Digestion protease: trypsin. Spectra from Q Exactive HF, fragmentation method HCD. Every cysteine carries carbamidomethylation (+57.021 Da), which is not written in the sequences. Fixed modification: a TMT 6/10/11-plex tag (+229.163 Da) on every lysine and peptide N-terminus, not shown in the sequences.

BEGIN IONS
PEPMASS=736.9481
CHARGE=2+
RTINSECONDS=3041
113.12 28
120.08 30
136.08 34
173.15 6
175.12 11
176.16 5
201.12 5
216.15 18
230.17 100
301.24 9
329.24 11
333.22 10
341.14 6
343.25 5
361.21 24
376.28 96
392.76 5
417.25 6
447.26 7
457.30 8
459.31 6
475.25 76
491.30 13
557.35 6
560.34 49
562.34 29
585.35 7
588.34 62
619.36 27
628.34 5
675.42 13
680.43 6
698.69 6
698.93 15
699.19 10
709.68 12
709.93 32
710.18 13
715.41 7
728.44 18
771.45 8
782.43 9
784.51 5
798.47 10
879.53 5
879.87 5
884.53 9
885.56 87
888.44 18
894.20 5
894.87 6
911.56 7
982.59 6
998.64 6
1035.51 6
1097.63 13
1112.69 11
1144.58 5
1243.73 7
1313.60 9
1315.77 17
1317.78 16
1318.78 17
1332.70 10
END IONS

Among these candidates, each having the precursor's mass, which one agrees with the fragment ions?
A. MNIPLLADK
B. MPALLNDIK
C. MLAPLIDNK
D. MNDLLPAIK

Selected: A, MNIPLLADK.

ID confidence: high
Fragment assignments: cleaved tag 230.17, a1 333.22, b1 361.21, y1 376.28, a2 447.26, b2 475.25, y2 491.30, a3 560.34, y3 562.34, b3 588.34, y4 675.42, precursor-NH3++ 728.44, b5 798.47, y6 885.56, b6 911.56, b7 982.59, y7 998.64, b8 1097.63, y8 1112.69